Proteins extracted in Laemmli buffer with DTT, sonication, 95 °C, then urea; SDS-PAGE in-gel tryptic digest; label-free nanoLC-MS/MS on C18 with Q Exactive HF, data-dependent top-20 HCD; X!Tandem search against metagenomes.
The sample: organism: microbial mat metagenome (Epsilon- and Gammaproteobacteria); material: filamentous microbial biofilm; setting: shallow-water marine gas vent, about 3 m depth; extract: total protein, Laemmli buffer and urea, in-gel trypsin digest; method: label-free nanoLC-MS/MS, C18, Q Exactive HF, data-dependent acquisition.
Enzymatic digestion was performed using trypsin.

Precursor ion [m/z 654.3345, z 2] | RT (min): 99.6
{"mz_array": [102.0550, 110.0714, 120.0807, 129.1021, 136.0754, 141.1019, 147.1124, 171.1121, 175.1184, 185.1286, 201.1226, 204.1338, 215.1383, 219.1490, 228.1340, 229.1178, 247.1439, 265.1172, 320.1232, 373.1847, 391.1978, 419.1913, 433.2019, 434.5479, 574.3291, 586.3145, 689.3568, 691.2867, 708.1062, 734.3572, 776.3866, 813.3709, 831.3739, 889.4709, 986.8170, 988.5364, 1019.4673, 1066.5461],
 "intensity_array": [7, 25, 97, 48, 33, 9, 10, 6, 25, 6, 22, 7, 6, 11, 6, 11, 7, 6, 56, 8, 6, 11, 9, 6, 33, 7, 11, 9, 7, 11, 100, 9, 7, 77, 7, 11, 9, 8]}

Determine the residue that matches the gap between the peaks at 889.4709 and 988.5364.
A gap of 99.0655 fits valine (V), residue mass 99.0684.

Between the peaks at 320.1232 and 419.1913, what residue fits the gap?
Gap: 99.0681 | Match: valine (V) | Residue mass: 99.0684

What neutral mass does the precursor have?
1306.654 Da, calculated as (m/z − 1.00728) × 2.

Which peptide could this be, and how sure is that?
GDFVISDATLNR
Certainty: 0.99
Also possible: none close

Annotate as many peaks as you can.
{"imm(F)": 120.0807, "y1": 175.1184, "internal IS": 201.1226, "internal TL": 215.1383, "internal FV-CO": 219.1490, "internal LN": 228.1340, "internal FV": 247.1439, "b3": 320.1232, "a4": 391.1978, "b4": 419.1913, "y5": 574.3291, "y6": 689.3568, "y7": 776.3866, "y8": 889.4709, "y9": 988.5364}

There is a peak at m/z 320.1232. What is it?
m/z 320.1232 is labelled b3, which refers to the first 3 residues (GDF), charge 1+.

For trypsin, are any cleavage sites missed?
Zero missed sites.

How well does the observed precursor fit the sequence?
Referenced to the computed m/z of 654.3331, the error is +2.1 ppm.

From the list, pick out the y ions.
y1, y5, y6, y7, y8 and y9.